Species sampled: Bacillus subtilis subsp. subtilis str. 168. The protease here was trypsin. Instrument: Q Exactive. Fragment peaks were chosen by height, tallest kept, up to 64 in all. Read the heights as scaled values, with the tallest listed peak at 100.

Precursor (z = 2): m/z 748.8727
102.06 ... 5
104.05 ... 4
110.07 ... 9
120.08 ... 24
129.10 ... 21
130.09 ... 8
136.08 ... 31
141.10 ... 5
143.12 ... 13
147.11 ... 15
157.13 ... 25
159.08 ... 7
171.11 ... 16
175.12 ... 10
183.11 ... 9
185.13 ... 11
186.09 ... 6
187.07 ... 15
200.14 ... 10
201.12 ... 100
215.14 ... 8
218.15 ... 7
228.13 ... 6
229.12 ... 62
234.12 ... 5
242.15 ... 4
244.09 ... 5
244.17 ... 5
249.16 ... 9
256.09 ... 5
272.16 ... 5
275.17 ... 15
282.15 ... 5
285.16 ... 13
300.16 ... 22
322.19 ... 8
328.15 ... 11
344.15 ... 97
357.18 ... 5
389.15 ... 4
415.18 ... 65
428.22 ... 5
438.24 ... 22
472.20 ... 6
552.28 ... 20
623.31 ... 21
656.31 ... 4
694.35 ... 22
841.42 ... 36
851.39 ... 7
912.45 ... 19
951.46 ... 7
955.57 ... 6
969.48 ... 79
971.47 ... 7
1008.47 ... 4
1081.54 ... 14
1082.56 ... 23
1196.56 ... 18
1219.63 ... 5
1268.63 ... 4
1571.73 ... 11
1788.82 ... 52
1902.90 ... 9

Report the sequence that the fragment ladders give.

At charge 2+, a precursor m/z of 748.8727 gives a neutral mass of 1495.731 Da.

y ladder (C-terminus first), start = water + proton (19.018):
y1 147.11: +128.09 = K
y2 218.15: +71.04 = A
y3 275.17: +57.02 = G
y4 438.24: +163.07 = Y
y5 552.28: +114.04 = N
y6 623.31: +71.03 = A
y7 694.35: +71.04 = A
y8 841.42: +147.07 = F
y9 912.45: +71.03 = A
y10 969.48: +57.03 = G
y11 1082.56: +113.08 = L/I
y? 1268.63: +186.07 = a gap that fits W, or A + D, or E + G (order open)
From the final y ion to the whole peptide (MH+): 228.11 = a gap that fits D + L/I, or E + V, or M + P (order open)

b ladder from the N-terminus, baseline proton = 1.007:
b2 229.12: +228.11 = a gap that fits D + L/I, or E + V, or M + P (order open)
b3 344.15: +115.03 = D
b4 415.18: +71.03 = A

Result: (228.11 Da)DALGAFAANYGAK, incomplete where a mass is shown. L is written for L/I.

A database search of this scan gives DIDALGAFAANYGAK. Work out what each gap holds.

228.11: DI, 228.111 by calculation
The peptide's calculated mass is 1495.731 Da.

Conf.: 99%
Annotated peaks: 120.08: F immonium; 129.10: y1-H2O; 130.09: y1-NH3; 136.08: Y immonium; 143.12: internal LG-CO; 147.11: y1; 157.13: internal AL-CO; 159.08: internal DA-CO; 171.11: internal LG; 185.13: internal AL; 186.09: internal AN; 187.07: internal DA; 200.14: y2-H2O; 201.12: a2; 218.15: y2; 229.12: b2; 242.15: internal ALG; 275.17: y3; 300.16: internal IDA; 344.15: b3; 357.18: internal DALG; 415.18: b4; 438.24: y4; 552.28: y5; 623.31: y6; 694.35: y7; 841.42: y8; 912.45: y9; 969.48: y10; 1082.56: y11; 1268.63: y13